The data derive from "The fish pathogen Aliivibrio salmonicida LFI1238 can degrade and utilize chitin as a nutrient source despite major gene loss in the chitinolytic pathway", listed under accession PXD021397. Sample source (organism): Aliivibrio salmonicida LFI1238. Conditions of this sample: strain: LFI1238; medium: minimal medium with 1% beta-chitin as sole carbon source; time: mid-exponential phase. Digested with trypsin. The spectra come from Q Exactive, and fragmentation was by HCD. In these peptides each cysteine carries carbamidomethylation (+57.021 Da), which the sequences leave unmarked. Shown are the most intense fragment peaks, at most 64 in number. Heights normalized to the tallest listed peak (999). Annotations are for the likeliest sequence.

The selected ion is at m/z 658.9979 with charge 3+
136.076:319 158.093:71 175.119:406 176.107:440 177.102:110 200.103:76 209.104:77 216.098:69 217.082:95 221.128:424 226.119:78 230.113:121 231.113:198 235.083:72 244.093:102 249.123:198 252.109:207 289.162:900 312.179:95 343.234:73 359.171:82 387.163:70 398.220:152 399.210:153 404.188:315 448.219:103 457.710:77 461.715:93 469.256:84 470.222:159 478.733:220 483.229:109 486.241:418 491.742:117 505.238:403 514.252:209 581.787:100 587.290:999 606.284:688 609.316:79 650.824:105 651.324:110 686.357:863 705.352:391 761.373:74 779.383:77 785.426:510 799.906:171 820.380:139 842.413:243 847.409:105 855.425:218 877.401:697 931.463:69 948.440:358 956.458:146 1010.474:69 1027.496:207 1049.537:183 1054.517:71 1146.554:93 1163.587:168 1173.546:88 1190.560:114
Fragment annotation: 136.076 Imm-Y | 158.093 y1-NH3 | 175.119 y1 | 200.103 int(QA) | 216.098 int(NT) | 221.128 a2 | 230.113 int(TQ) | 231.113 b2-H2O | 249.123 b2 | 252.109 int(NH) | 312.179 y2 | 359.171 b3-H2O | 399.210 y3 | 448.219 b4 | 486.241 y4 | 514.252 b9^2 | 587.290 y5 | 650.824 y11^2 | 651.324 y11^2 iso1 | 686.357 y6 | 785.426 y7 | 799.906 y14^2 | 855.425 y15-NH3^2 | 931.463 y8-NH3 | 1010.474 b9-NH3 | 1027.496 b9 | 1049.537 y9 | 1146.554 y10-NH3 | 1163.587 y10 | 1190.560 b10
Putative IDs: {"FTQAINHNTYVVTSSHR": "99%"}
Modified residues: none
Elemental formula: C86H131N27O27
Monoisotopic mass: 1973.9708 Da
Precursor mass error: +0.6 ppm
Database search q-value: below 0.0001
Protein: Zn-dependent peptidase (VSAL_I2979, B6EGU7)
Protein's organism: Aliivibrio salmonicida
Precursor neutral mass: 1973.972 Da